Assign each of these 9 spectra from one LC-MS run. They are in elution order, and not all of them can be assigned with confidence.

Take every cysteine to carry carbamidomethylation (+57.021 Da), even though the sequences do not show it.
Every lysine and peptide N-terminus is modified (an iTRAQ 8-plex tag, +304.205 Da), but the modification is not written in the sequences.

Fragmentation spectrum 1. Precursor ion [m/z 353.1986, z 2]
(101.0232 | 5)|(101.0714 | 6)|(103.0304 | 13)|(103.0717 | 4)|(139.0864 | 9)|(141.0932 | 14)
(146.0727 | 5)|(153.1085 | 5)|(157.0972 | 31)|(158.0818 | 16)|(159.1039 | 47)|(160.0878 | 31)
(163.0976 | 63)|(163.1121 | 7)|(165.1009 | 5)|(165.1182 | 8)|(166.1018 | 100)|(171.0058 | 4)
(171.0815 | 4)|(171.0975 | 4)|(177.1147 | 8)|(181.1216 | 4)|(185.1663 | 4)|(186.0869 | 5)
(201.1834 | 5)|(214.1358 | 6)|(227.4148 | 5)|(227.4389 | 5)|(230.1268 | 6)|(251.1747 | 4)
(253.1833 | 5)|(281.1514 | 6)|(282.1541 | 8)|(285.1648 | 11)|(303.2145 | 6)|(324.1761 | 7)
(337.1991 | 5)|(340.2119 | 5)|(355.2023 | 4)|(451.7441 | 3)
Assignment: no peptide assigned

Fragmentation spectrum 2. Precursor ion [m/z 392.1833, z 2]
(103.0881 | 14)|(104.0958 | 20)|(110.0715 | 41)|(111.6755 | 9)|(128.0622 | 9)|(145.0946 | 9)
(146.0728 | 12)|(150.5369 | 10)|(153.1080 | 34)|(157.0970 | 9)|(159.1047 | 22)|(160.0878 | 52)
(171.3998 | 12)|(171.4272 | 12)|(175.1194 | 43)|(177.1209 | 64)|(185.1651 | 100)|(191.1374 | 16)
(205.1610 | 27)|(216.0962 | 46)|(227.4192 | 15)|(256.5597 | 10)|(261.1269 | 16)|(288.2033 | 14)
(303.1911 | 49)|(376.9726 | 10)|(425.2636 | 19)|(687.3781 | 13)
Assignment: no reliable match

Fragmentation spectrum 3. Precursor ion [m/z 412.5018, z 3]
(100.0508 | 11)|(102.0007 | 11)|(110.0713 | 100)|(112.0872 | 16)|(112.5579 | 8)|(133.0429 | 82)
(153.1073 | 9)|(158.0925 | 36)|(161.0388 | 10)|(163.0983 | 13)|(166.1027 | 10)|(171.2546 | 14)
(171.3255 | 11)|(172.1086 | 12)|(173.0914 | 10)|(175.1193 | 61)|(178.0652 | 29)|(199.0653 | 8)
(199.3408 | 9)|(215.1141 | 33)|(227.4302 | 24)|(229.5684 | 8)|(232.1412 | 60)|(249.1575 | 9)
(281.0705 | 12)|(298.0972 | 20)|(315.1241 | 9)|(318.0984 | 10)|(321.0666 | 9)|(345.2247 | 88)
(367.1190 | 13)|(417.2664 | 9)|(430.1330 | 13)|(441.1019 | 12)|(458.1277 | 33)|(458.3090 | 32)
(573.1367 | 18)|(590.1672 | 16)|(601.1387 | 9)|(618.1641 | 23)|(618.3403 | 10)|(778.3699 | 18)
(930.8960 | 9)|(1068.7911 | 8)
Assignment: no peptide assigned

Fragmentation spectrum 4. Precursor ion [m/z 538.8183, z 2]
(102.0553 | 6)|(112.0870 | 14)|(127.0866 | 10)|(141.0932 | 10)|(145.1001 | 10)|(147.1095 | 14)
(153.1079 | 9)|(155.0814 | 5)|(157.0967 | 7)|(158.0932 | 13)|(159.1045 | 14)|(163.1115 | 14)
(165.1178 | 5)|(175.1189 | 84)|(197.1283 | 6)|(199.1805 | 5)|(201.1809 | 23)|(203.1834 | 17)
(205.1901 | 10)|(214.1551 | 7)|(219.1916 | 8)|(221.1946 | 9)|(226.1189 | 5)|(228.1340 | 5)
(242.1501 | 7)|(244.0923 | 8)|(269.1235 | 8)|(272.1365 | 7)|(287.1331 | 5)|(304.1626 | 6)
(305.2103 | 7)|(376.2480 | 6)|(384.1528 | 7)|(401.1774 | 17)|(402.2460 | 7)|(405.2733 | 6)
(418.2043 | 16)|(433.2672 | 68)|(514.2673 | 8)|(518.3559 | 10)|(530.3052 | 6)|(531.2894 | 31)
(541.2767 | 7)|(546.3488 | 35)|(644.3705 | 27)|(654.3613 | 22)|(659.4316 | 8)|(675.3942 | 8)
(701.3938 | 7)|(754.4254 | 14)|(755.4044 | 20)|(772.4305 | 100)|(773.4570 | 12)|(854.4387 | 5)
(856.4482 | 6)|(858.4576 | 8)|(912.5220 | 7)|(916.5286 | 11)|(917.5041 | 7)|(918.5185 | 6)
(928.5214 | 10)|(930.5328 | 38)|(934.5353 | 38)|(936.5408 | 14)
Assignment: AGIEINR [moderate]
Interpreted peaks: y1 (175.1189) | b2 (433.2672) | b3 (546.3488) | y4 (531.2894) | y5 (644.3705) | immonium R-NH3 (112.0870) | y1-NH3 (158.0932) | a3 (518.3559) | b4 (675.3942) | y4-NH3 (514.2673) | y3 (402.2460) | y2-NH3 (272.1365) | y6 (701.3938) | intact tag (305.2103) | immonium E (102.0553) | a2 (405.2733) | precursor-NH3++ (530.3052) | b1 (376.2480)

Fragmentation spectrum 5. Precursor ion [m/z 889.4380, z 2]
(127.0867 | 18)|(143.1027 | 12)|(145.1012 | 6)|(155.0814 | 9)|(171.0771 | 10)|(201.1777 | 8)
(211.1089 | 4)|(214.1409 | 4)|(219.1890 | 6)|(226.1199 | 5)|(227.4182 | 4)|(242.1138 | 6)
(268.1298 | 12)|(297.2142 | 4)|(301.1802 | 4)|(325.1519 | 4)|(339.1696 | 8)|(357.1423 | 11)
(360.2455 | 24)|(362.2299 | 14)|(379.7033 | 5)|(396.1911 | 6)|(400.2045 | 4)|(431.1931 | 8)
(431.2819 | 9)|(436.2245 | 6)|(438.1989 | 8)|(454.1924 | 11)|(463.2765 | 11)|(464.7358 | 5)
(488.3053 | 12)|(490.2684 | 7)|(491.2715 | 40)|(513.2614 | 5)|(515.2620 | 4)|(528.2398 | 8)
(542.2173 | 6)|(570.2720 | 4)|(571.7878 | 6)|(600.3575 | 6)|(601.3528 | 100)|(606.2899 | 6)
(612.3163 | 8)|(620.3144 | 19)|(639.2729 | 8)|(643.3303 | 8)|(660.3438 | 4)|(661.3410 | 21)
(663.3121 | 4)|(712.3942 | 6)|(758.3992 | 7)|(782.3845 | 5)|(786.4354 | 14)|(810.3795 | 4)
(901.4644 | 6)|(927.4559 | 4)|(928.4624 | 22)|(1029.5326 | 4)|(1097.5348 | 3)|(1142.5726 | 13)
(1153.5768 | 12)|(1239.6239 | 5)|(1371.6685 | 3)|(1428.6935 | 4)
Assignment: no reliable match

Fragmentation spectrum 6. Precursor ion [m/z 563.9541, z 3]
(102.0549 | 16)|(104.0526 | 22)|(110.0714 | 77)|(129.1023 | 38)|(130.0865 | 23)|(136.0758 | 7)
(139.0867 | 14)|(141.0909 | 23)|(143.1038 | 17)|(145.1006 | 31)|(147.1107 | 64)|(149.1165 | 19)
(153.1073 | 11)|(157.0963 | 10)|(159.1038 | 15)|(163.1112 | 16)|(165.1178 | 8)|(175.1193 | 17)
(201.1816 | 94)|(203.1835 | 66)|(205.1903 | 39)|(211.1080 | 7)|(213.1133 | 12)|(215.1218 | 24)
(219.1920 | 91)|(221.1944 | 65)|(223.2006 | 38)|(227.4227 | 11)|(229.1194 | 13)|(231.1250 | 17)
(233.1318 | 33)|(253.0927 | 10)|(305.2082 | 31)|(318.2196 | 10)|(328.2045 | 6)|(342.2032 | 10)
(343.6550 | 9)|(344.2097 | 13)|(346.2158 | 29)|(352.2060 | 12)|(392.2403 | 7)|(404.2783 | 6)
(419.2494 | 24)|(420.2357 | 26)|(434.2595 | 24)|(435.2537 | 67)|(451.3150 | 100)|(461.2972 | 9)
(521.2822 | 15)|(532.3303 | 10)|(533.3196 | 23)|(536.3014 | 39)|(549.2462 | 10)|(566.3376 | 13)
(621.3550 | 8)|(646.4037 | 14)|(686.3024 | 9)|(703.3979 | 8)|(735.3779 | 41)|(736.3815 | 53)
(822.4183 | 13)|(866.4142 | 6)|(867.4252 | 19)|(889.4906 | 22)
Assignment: NLTEEIHDQMR [very low]
Interpreted peaks: immonium H (110.0714) | b1 (419.2494) | immonium M (104.0526) | y1 (175.1193) | immonium E (102.0549) | b2 (532.3303) | y4 (549.2462) | y5 (686.3024) | y5++ (343.6550)

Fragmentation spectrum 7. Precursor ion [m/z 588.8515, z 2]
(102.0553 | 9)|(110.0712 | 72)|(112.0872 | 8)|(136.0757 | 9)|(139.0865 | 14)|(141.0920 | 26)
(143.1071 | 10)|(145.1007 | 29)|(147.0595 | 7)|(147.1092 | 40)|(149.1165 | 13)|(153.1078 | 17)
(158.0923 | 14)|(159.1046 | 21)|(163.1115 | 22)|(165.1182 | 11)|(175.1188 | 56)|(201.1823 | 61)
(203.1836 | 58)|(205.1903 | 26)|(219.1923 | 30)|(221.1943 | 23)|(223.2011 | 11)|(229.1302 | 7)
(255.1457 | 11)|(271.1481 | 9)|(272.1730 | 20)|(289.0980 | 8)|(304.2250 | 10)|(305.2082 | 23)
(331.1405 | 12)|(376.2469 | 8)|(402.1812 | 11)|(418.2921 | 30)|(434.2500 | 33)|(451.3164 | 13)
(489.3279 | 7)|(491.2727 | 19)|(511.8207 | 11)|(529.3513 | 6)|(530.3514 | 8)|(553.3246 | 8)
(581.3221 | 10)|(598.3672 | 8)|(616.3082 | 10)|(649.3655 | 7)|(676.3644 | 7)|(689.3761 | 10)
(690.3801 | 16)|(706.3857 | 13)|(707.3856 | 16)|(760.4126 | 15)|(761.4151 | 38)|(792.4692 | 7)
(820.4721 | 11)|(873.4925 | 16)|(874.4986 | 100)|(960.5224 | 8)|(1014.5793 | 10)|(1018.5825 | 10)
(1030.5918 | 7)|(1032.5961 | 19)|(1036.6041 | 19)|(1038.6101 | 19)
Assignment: none found

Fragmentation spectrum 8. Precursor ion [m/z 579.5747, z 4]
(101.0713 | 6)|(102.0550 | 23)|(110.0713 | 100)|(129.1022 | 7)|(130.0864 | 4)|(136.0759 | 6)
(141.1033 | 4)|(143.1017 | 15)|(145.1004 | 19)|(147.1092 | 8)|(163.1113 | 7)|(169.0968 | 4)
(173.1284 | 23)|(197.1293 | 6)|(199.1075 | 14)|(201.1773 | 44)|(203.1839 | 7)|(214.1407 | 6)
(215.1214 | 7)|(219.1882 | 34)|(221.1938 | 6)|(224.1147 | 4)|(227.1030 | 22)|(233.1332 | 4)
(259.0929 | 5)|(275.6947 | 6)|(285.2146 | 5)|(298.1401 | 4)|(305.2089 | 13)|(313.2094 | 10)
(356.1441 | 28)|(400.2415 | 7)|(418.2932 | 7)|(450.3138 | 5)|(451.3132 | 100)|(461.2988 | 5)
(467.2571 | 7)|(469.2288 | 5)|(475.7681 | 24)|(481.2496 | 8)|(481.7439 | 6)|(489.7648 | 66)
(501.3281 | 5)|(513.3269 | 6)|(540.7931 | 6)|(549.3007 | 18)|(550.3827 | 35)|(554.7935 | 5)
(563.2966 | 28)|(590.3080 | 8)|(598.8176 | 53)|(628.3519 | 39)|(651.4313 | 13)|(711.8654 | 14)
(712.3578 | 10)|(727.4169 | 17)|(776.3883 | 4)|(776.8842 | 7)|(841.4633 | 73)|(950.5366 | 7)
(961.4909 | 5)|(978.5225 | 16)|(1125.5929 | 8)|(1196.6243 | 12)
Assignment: none found

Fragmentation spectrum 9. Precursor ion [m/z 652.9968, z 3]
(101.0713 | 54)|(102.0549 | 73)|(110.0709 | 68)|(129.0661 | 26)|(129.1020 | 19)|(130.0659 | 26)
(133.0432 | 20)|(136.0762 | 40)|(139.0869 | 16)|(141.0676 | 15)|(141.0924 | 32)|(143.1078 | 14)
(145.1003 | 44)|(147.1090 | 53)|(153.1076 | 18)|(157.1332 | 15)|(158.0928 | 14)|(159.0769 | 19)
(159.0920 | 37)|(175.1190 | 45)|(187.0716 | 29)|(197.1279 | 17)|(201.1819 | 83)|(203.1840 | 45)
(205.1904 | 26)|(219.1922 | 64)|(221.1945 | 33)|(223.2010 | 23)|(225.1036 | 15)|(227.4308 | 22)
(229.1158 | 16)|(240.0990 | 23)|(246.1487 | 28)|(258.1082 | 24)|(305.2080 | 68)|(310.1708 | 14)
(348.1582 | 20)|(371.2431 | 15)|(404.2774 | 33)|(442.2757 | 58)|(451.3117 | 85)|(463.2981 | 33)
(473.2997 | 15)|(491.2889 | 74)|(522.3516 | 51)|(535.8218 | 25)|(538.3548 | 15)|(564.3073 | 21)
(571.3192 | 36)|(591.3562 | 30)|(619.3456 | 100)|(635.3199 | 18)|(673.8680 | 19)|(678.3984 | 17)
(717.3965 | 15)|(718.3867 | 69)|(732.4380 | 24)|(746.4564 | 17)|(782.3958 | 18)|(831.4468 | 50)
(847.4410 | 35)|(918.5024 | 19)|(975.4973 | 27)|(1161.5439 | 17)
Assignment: WQIGEQEFEALM[Oxidation]R [moderate]
Interpreted peaks: b2 (619.3456) | b1 (491.2889) | immonium E (102.0549) | y6-CH4SO (718.3867) | y4-CH4SO (442.2757) | immonium Q (101.0713) | y1 (175.1190) | immonium W (159.0920) | y5-CH4SO (571.3192) | a1 (463.2981) | a2 (591.3562) | y8-CH4SO (975.4973) | b3 (732.4380) | b5 (918.5024) | y5 (635.3199) | y6 (782.3958) | y3-CH4SO (371.2431) | y1-NH3 (158.0928)

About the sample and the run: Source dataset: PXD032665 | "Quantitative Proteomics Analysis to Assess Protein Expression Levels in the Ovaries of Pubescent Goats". Material from Capra hircus was analysed. Recorded for this sample: strain: Anhui white goat; material: ovary; itraq mix: prepubertal and pubertal ovaries. The protein sample was treated with trypsin for digestion. Instrument | Q Exactive HF.